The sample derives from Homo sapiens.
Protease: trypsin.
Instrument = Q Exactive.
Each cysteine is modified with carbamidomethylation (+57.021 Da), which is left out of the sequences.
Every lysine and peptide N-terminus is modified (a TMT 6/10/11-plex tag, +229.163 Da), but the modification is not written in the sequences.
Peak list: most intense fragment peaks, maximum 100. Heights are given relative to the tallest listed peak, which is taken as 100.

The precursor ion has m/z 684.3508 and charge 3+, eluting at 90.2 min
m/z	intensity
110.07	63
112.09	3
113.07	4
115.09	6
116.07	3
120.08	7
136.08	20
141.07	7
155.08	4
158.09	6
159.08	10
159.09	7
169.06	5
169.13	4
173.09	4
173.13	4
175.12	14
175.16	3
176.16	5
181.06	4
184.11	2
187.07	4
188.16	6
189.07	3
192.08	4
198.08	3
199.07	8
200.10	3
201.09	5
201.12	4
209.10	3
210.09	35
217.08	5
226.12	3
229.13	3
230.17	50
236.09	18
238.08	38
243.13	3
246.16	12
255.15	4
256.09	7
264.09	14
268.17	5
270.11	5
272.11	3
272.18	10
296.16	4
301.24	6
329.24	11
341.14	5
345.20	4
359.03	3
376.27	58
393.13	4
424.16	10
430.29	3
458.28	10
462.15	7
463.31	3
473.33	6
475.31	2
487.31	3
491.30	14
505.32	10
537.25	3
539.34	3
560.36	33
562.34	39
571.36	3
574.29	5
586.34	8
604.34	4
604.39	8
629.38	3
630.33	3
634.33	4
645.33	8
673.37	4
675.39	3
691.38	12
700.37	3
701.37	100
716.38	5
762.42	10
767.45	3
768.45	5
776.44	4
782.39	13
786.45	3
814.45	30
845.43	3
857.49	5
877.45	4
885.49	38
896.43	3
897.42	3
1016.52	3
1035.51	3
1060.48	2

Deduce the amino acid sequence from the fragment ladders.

Neutral mass 2050.031 Da (precursor m/z 684.3508, 3+).

y ions: C-terminus first, starting mass water plus a proton (19.018):
y1 376.27: +357.25 = K(+229.16)
y2 505.32: +129.05 = E
y3 562.34: +57.02 = G
y4 691.38: +129.04 = E
y5 762.42: +71.04 = A
y6 877.45: +115.03 = D
y8 1035.51: +158.06 = a gap (could be A + S, or G + T, in either order)
What remains between the final y ion and the whole peptide (MH+)? 1015.53 = a gap that this step does not resolve

The b-ion series, read from the N-terminus, with a start of 1.007 (one proton):
b1 329.24: +328.23 = V with the terminal +229.16
b2 458.28: +129.04 = E
b3 586.34: +128.06 = Q
b4 701.37: +115.03 = D
b5 814.45: +113.08 = L/I
b6 885.49: +71.04 = A
b7 1016.52: +131.03 = M

Putting the steps together: VEQDLAM[gap 158.06]DAEGEK. This is not a full sequence. L is written for L/I.

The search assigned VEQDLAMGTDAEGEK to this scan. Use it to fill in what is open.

GT accounts for the 158.06 gap (calc. 158.069).
Whole peptide: calculated 2050.029 Da, measured 2050.031.

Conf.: confident, 99%
Peaks accounted for: {"y1 +K": 376.27, "y2 +E": 505.32, "y3 +G": 562.34, "y4 +E": 691.38, "y5 +A": 762.42, "y6 +D": 877.45, "y8 +GT": 1035.51, "b1 +V": 329.24, "b2 +E": 458.28, "b3 +Q": 586.34, "b4 +D": 701.37, "b5 +L": 814.45, "b6 +A": 885.49, "b7 +M": 1016.52, "y2-H2O": 487.31, "y4-H2O": 673.37, "a1": 301.24, "a2": 430.29, "a5": 786.45, "a6": 857.49, "tag ion": 230.17}